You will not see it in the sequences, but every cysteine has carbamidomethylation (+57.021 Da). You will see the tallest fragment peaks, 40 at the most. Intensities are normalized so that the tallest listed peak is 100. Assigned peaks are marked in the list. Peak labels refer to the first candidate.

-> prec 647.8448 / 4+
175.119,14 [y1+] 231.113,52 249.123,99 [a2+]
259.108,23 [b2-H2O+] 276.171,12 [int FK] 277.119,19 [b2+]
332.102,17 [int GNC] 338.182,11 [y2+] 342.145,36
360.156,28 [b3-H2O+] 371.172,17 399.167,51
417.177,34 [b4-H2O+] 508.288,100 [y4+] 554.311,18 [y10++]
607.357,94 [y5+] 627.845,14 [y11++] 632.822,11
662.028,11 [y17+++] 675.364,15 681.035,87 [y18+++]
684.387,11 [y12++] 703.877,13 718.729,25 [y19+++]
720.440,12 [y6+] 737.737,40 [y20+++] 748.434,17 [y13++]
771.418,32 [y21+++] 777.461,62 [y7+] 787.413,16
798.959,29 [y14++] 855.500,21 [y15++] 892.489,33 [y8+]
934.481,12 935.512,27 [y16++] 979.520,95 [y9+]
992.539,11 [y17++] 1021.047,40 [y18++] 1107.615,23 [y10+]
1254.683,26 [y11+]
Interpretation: EFTGLGNCLTKIFKSDGIVGLYR, secure
Molecular formula: C117H186N30O34S | Monoisotopic mass: 2587.3468 Da | Mass error: +1.3 ppm | Share of listed intensity explained: 83% | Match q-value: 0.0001 | Source protein: ADP,ATP carrier protein (sesB, Q26365) | Protein positions: 167-189 | Order not shown by the fragments: E1-F2, G20-L21

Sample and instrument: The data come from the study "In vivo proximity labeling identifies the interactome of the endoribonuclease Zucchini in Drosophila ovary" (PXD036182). The origin of the sample is Drosophila melanogaster. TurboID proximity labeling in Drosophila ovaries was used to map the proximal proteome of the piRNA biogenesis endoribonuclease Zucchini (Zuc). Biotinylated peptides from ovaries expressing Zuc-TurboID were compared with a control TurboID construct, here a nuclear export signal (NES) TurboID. Ovaries lysed in SDS, acetone precipitated, urea denatured, reduced, alkylated, trypsin digested; biotinylated peptides enriched on streptavidin beads and eluted with acetonitrile/TFA; label-free LC-MS/MS on Orbitrap Eclipse. The digest was prepared with trypsin. Spectra were acquired by HCD fragmentation; the instrument was Orbitrap Eclipse.